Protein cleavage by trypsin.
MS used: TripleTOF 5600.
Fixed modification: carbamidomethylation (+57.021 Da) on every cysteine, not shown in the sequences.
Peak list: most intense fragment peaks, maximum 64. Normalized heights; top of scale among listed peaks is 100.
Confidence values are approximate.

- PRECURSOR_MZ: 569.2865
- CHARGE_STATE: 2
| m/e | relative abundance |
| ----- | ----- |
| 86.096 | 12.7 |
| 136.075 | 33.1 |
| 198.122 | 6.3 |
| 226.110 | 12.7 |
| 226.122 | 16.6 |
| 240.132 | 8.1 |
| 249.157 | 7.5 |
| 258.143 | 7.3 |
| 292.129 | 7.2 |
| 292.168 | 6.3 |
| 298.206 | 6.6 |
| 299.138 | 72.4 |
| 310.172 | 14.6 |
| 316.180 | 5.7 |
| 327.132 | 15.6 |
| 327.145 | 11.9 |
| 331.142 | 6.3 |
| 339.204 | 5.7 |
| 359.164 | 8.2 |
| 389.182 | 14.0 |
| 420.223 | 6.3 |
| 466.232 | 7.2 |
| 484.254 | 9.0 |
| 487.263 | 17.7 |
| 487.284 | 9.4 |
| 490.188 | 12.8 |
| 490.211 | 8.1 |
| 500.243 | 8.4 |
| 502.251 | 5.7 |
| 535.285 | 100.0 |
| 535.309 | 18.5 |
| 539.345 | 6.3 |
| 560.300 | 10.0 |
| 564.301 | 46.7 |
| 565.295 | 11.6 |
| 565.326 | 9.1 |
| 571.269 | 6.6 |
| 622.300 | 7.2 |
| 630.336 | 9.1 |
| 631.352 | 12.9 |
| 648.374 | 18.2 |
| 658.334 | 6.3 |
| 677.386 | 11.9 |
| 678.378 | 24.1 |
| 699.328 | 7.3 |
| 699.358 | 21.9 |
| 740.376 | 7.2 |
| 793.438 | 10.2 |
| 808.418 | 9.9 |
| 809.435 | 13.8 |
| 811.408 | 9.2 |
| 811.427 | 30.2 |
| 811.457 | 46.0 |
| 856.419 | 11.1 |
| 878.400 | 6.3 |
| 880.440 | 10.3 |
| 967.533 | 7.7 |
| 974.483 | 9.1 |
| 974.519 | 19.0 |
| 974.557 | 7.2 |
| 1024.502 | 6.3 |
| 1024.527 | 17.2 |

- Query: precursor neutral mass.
  M = (m/z − 1.00728) × 2 = 1136.558 Da.

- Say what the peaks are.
  310.17 [y2], 535.29 [y4], 648.37 [y5], 811.43 [y6], 974.48 [y7], 327.13 [b2], 490.19 [b3], 420.22 [y3-H2O], 631.35 [y5-NH3], 316.18 [y5-NH3²⁺], 299.14 [a2], 86.10 [imm L/I], 136.08 [imm Y]

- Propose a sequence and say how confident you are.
  YYYIPQYK
Match confidence: almost certain, 99%

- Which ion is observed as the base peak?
  The peak at m/z 535.285 belongs to y4, i.e. the last 4 residues (PQYK), charge 1+.

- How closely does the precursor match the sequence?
  The m/z should be 569.2844 in theory, so the error is +3.7 ppm.

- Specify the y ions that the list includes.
  y2, y4, y5, y6 and y7.

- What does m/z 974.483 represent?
  It is y7 at m/z 974.483: the last 7 residues (YYIPQYK), charge 1+.